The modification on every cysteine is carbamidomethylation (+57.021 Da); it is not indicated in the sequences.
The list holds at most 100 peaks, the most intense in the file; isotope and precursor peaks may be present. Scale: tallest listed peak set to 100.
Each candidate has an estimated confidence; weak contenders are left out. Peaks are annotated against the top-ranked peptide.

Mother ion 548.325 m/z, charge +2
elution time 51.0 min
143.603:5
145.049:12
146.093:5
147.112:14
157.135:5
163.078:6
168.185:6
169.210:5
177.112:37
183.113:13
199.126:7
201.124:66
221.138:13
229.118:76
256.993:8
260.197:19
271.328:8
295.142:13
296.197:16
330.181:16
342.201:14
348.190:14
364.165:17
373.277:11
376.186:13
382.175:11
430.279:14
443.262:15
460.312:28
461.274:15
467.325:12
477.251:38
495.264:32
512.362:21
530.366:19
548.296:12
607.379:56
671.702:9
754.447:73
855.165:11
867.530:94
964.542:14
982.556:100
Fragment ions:
147.11	y1 +K
260.20	y2 +I
373.28	y3 +L
460.31	y4 +S
607.38	y5 +F
754.45	y6 +F
867.53	y7 +L
982.56	y8 +D
229.12	b2 +ID
342.20	b3 +L
964.54	y8-H2O
201.12	a2
295.14	int FF
330.18	int FSL-H2O
348.19	int FSL
364.17	int FFS-H2O
376.19	int DLF
382.18	int FFS
461.27	int FSLI
Rank 1: IDLFFSLIK (confidence 99%)
Monoisotopic mass: 1094.6376 Da | Intensity explained: 67% | Bond coverage: 8 of 8 | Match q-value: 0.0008 | Residues whose order the peaks leave open: none

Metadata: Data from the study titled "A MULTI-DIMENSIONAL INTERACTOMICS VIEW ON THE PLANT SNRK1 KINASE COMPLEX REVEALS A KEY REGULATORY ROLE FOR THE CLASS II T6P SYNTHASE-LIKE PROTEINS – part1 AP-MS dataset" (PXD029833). The sample was sourced from Arabidopsis thaliana. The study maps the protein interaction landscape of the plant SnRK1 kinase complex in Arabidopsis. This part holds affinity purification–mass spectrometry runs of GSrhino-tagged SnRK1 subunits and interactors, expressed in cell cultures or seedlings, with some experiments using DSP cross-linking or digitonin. Digestion enzyme: trypsin.